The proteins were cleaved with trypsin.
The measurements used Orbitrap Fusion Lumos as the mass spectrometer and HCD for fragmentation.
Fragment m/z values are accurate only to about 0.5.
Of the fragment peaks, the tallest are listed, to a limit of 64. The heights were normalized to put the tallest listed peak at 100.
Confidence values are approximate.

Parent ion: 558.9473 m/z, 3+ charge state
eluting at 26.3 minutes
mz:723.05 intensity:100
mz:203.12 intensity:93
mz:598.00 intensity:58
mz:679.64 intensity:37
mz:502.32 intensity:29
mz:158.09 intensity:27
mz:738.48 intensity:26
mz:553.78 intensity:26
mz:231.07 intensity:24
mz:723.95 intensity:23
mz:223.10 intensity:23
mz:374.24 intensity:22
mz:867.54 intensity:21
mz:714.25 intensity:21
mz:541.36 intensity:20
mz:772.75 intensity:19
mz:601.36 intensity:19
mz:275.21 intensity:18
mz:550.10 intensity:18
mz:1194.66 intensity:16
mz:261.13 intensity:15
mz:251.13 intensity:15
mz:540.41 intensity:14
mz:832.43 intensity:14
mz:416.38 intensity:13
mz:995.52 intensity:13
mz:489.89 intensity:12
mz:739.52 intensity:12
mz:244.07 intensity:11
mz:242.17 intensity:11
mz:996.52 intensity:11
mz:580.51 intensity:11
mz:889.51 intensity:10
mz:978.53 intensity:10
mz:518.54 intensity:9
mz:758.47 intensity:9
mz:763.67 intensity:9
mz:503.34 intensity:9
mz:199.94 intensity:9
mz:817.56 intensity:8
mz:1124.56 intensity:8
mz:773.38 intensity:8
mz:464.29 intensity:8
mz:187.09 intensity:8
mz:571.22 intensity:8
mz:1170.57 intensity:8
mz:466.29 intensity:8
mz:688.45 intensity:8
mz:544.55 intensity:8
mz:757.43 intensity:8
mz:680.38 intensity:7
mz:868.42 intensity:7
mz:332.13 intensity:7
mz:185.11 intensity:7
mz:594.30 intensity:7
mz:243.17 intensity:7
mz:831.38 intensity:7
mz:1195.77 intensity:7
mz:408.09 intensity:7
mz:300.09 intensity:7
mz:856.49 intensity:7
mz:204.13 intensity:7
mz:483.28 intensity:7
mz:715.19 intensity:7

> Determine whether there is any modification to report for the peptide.
No, none to report.

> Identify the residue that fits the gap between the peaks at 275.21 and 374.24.
The gap comes to 99.03. The residue that fits is valine (V), residue mass 99.07.

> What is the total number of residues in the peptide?
It contains 16 residues.

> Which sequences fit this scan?
MVSYAQQEHVGAVGAK
P(correct): 99%

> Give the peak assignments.
203.12 = a2, 231.07 = b2, 275.21 = y3, 300.09 = b3-H2O, 374.24 = y4, 502.32 = y6, 503.34 = y6 M+1, 598.00 = y12^2, 601.36 = y7, 679.64 = y13^2, 680.38 = b6, 723.05 = y14^2, 738.48 = y8, 739.52 = y8 M+1, 772.75 = y15^2, 867.54 = y9, 868.42 = y9 M+1, 978.53 = y10-NH3, 995.52 = y10, 996.52 = y10 M+1, 1194.66 = y12, 1195.77 = y12 M+1